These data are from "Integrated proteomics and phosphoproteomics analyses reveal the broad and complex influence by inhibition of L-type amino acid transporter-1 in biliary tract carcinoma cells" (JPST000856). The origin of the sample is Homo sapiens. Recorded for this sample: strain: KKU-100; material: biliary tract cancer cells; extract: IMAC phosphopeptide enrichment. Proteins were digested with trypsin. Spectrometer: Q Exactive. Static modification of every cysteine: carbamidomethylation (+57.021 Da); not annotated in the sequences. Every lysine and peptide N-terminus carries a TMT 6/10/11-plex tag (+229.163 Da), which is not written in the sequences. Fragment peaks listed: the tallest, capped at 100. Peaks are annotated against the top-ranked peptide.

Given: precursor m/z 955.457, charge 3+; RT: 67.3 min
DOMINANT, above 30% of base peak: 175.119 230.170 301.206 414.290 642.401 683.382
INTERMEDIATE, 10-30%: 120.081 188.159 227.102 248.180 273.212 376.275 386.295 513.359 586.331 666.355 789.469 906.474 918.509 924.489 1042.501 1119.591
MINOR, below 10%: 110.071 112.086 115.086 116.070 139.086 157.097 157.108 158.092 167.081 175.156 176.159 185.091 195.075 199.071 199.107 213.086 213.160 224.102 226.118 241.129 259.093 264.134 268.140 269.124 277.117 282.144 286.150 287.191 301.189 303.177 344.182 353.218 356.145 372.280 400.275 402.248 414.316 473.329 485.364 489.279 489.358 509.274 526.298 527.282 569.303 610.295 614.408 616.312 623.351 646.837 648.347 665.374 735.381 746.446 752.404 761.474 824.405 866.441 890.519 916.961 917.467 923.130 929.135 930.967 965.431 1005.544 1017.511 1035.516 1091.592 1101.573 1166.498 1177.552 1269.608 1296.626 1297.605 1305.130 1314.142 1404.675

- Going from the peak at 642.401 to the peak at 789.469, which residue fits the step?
  The residue matching the gap of 147.068 is phenylalanine (F), residue mass 147.068.

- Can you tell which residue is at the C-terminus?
  That is arginine (R).

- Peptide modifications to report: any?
  Yes. The peptide carries the following: phosphorylation on S17.

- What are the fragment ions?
  112.086: imm(R-NH3), 120.081: imm(F), 157.097: PS-CO internal, 157.108: y1-H2O+, 158.092: y1-NH3+, 167.081: PS-H2O internal, 175.119: y1+, 185.091: PS internal, 199.107: PE-CO internal, 213.160: LV internal, 227.102: PE internal, 230.170: tag ion, 259.093: EE internal, 264.134: PPS-H2O internal, 273.212: a1+, 277.117: EF internal, 282.144: PPS internal, 286.150: y2-NH3+, 301.206: b1+, 303.177: y2+, 356.145: PEE internal, 386.295: a2+, 402.248: y3+, 414.290: b2+, 485.364: a3+, 489.279: y4+, 509.274: PPSVQ internal, 513.359: b3+, 569.303: y5-NH3+, 586.331: y5+, 614.408: a4+, 642.401: b4+, 646.837: y12-H3PO4++, 665.374: y6-H2O+, 666.355: y6-NH3+, 683.382: y6+, 752.404: y7-H3PO4+, 761.474: a5+, 789.469: b5+, 824.405: y15-H3PO4++, 866.441: b13++, 890.519: a6+, 906.474: y9-H3PO4+, 918.509: b6+, 930.967: b14++, 1005.544: b7+, 1035.516: y10-H3PO4+, 1042.501: b17-H3PO4++, 1091.592: a8+, 1101.573: b8-H2O+, 1119.591: b8+

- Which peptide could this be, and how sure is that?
  ALVEFESNPEETREPGS[Phospho]PPSVQR (0.99)

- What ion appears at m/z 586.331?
  The ion observed at m/z 586.331 is y5+. It represents the last 5 residues (PSVQR), charge 1+.

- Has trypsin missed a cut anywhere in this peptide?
  1 altogether: after R13.

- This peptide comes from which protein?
  Coiled-coil domain-containing protein 86 (CCDC86, Q9H6F5), residues 31 to 53.

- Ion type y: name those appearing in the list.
  y1, y2, y3, y4, y5 and y6.